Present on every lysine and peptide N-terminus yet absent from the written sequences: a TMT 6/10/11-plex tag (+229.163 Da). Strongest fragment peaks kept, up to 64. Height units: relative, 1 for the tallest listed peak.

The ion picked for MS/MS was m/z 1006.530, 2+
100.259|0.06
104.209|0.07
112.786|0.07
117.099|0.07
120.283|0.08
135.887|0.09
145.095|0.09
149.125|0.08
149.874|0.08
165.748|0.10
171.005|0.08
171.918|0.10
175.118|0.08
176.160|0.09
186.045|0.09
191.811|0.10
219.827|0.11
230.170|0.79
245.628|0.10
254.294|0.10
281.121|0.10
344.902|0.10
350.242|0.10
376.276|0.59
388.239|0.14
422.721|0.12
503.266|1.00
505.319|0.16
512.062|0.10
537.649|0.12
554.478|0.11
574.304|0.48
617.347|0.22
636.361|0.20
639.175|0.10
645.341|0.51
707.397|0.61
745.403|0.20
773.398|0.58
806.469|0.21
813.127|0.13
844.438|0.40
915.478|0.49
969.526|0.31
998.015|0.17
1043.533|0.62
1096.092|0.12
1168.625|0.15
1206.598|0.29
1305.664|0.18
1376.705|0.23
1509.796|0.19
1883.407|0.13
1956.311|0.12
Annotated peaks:
* 376.28 = y1+
* 505.32 = y2+
* 636.36 = y3+
* 707.40 = y4+
* 806.47 = y5+
* 969.53 = y6+
* 1168.63 = y8+
* 1509.80 = y12+
* 388.24 = b2+
* 503.27 = b3+
* 574.30 = b4+
* 645.34 = b5+
* 773.40 = b6+
* 844.44 = b7+
* 915.48 = b8+
* 1043.53 = b9+
* 1206.60 = b10+
* 1305.66 = b11+
* 1376.71 = b12+
* 617.35 = a5+
* 745.40 = a6+
* 998.02 = precursor-NH3++
* 230.17 = intact tag
Leading candidate: GTDAAQAAQYVAMEK (confidence 99%)
Calculated mass: 2011.0450 Da
Explained intensity: 74%
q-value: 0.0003
Measured neutral mass: 2011.045 Da
Order not shown by the fragments: G1-T2

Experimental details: Species: Canis lupus familiaris. Conditions of this sample: strain: MDCK-II. The proteins had been digested by trypsin. Instrument of acquisition: Orbitrap Fusion Lumos.